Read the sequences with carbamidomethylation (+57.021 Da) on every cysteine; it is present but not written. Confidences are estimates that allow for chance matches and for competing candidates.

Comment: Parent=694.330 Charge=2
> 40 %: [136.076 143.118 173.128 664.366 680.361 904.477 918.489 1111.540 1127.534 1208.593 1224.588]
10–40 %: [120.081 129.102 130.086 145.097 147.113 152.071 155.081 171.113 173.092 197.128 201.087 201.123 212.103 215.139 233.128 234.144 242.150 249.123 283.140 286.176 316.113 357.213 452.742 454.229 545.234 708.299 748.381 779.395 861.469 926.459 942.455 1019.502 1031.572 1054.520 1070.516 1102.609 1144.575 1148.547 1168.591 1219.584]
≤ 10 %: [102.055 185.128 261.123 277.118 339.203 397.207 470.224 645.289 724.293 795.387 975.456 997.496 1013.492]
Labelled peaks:
147.113 y1
234.144 y2
397.207 y3
454.229 y4
664.366 y6
779.395 y7
926.459 y8
997.496 y9
1054.520 y10
1111.540 y11
1224.588 y12
277.118 b2
724.293 b7
129.102 y1-H2O
130.086 y1-NH3
249.123 a2
120.081 immonium F
136.076 immonium Y
Leading candidate: YP(+15.99)GGAFDPLGYSK, 65% or something else, 35%
Observed mass: 1386.645 Da

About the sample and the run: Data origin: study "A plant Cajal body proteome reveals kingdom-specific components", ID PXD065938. The material is from Nicotiana benthamiana. Conditions of this sample: material: leaf nuclear fractions and isolated Cajal bodies; extract: fluorescence-activated sorted nuclei and particles, crosslink reversed; method: label-free, Orbitrap Exploris 480, top20 HCD; pooled peak list. The proteins were cleaved with trypsin. Fragments with a clear isotope pattern were recalculated as singly charged ions.